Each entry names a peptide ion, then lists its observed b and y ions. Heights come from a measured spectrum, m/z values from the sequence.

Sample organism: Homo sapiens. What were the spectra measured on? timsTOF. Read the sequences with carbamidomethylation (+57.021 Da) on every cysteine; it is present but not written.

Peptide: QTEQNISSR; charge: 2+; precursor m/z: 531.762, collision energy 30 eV
262.151 ... 42.4 y2
349.183 ... 49.4 y3
462.267 ... 69.4 y4
576.310 ... 100.0 y5
704.369 ... 66.5 y6
801.374 ... 49.4 b7
833.411 ... 55.3 y7
888.406 ... 31.2 b8
934.459 ... 60.6 y8

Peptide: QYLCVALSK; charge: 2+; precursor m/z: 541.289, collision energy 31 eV
234.145 ... 70.0 y2
347.229 ... 45.7 y3
418.266 ... 100.0 y4
517.334 ... 39.3 y5
565.244 ... 22.9 b4
664.312 ... 18.6 b5
677.365 ... 95.7 y6
790.449 ... 30.0 y7
935.466 ... 16.4 b8
953.512 ... 42.1 y8

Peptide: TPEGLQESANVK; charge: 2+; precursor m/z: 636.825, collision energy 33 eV
328.150 ... 82.7 b3
360.224 ... 51.0 y3
498.256 ... 100.0 b5
518.293 ... 74.5 y5
775.394 ... 36.7 y7
888.479 ... 35.7 y8
1074.543 ... 99.0 y10

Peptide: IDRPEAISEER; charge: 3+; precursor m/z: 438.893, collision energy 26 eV
260.622 ... 85.5 y4(2+)
304.162 ... 95.2 y2
306.161 ... 81.8 b5(2+)
341.680 ... 42.2 b6(2+)
385.219 ... 30.5 b3
433.204 ... 24.6 y3
465.730 ... 100.0 y8(2+)
482.272 ... 47.1 b4
520.236 ... 62.0 y4
543.781 ... 81.3 y9(2+)
601.294 ... 98.4 y10(2+)
611.315 ... 85.0 b5
633.320 ... 31.0 y5
682.352 ... 41.2 b6
704.357 ... 40.1 y6
795.436 ... 90.9 b7
833.400 ... 40.1 y7
882.468 ... 32.1 b8
930.453 ... 24.1 y8

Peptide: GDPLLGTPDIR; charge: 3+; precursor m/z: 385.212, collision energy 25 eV
250.645 ... 100.0 y4(2+)
288.203 ... 63.7 y2
383.193 ... 58.9 b4
403.230 ... 24.0 y3
496.277 ... 52.1 b5
601.330 ... 24.0 y5
771.436 ... 54.1 y7

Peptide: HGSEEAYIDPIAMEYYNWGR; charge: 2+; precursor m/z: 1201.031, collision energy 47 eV
418.220 ... 64.0 y3
774.305 ... 85.4 b7
858.389 ... 80.0 y6
887.389 ... 100.0 b8
1002.416 ... 94.7 b9
1118.472 ... 80.0 y8
1212.553 ... 61.3 b11
1627.757 ... 64.0 y13

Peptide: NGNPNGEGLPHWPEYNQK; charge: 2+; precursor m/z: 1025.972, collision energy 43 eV
681.320 ... 68.7 y5
778.373 ... 74.7 y6
853.380 ... 100.0 b9
964.452 ... 39.8 y7
1087.492 ... 44.6 b11
1101.511 ... 67.5 y8
1273.571 ... 60.3 b12
1554.734 ... 44.6 y13

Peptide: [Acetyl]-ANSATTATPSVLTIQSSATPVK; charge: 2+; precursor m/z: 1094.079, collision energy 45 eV
386.167 ... 65.3 b4
515.319 ... 51.3 y5
659.299 ... 100.0 b7
760.347 ... 16.0 b8
817.441 ... 66.7 y8
1144.657 ... 54.0 y11
1156.584 ... 40.0 b12
1243.726 ... 48.7 y12
1427.810 ... 24.7 y14

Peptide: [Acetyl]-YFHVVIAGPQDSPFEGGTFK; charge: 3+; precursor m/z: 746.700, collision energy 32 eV
395.229 ... 31.1 y3
436.737 ... 65.9 b7(2+)
441.721 ... 100.0 y8(2+)
465.248 ... 37.5 b8(2+)
485.237 ... 75.3 y9(2+)
490.208 ... 47.2 b3
509.272 ... 38.9 y5
513.774 ... 19.5 b9(2+)
577.803 ... 53.2 b10(2+)
589.277 ... 19.5 b4
635.317 ... 31.1 b11(2+)
638.314 ... 28.8 y6
655.307 ... 79.4 y12(2+)
678.833 ... 39.3 b12(2+)
683.817 ... 28.1 y13(2+)
688.345 ... 18.0 b5
719.336 ... 44.6 y14(2+)
785.383 ... 14.6 y7
801.429 ... 31.5 b6
872.466 ... 12.4 b7
882.436 ... 84.7 y8
929.488 ... 40.5 b8
969.468 ... 27.3 y9
1084.495 ... 24.7 y10
1154.599 ... 10.5 b10
1212.553 ... 15.7 y11
1269.626 ... 21.4 b11
1356.658 ... 16.9 b12

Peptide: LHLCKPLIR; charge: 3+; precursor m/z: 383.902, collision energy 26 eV
251.150 ... 100.0 b2
288.203 ... 36.2 y2
364.234 ... 23.1 b3
393.736 ... 35.4 y6(2+)
401.287 ... 50.0 y3
450.278 ... 45.0 y7(2+)
498.340 ... 95.0 y4
518.808 ... 36.2 y8(2+)
524.265 ... 39.6 b4
626.435 ... 26.9 y5
652.360 ... 23.1 b5
786.465 ... 38.1 y6
862.497 ... 10.4 b7
899.549 ... 11.5 y7

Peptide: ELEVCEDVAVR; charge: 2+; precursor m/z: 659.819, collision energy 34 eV
243.134 ... 17.6 b2
274.187 ... 23.1 y2
345.224 ... 23.5 y3
372.177 ... 45.4 b3
444.293 ... 30.1 y4
471.245 ... 26.2 b4
559.320 ... 16.6 y5
631.276 ... 10.8 b5
688.362 ... 54.2 y6
760.318 ... 4.9 b6
848.393 ... 100.0 y7
875.345 ... 11.9 b7
947.461 ... 20.9 y8
1076.504 ... 12.7 y9
1189.588 ... 12.1 y10

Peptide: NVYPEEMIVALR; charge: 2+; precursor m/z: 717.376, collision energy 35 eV
359.240 ... 52.2 y3
458.309 ... 69.6 y4
571.393 ... 54.3 y5
702.433 ... 68.5 y6
831.476 ... 58.7 y7
960.518 ... 66.3 y8
976.444 ... 100.0 b8
1057.571 ... 54.3 y9
1220.634 ... 35.9 y10

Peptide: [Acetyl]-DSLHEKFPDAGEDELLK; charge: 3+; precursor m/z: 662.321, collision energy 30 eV
358.161 ... 72.3 b3
495.220 ... 49.2 b4
498.743 ... 93.1 b8(2+)
502.324 ... 78.5 y4
543.769 ... 80.0 y10(2+)
556.256 ... 76.9 b9(2+)
591.775 ... 91.6 b10(2+)
617.304 ... 44.6 y11(2+)
617.350 ... 60.8 y5
624.262 ... 100.0 b5
752.357 ... 73.8 b6
803.415 ... 56.2 y7
806.842 ... 66.2 b14(2+)
814.402 ... 41.5 y14(2+)
863.384 ... 61.5 b15(2+)
874.452 ... 30.0 y8
899.426 ... 38.5 b7
914.460 ... 29.2 y16(2+)
989.479 ... 54.6 y9
1086.531 ... 48.5 y10